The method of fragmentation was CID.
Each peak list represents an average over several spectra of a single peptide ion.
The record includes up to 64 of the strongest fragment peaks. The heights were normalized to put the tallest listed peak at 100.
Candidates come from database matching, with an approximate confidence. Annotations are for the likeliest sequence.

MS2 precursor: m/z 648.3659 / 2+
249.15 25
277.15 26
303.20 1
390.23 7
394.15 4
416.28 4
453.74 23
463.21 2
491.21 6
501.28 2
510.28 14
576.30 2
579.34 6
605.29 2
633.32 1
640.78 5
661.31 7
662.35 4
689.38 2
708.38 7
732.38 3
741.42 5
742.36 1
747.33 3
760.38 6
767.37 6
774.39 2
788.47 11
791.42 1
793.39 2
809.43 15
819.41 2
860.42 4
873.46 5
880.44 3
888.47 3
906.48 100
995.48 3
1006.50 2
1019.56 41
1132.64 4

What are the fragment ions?
303.20: y3
416.28: y4
579.34: y5
708.38: y6
809.43: y7
906.48: y8
453.74: y8++
1019.56: y9
510.28: y9++
1132.64: y10
277.15: b2
390.23: b3
880.44: b7
791.42: y7-H2O
888.47: y8-H2O
501.28: y9-H2O++
249.15: a2
394.15: TEY internal
463.21: EYLG internal
491.21: PTEY internal
661.31: PTEYLG internal

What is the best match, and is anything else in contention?
YILPTEYLGVK
Estimated confidence: 99%
Other contenders: none

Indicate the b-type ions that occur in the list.
b2, b3 and b7.

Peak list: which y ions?
y3, y4, y5, y6, y7, y8, y9 and y10.

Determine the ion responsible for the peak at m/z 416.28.
m/z: 416.28 | Ion: y4 | Description: the last 4 residues (LGVK), charge 1+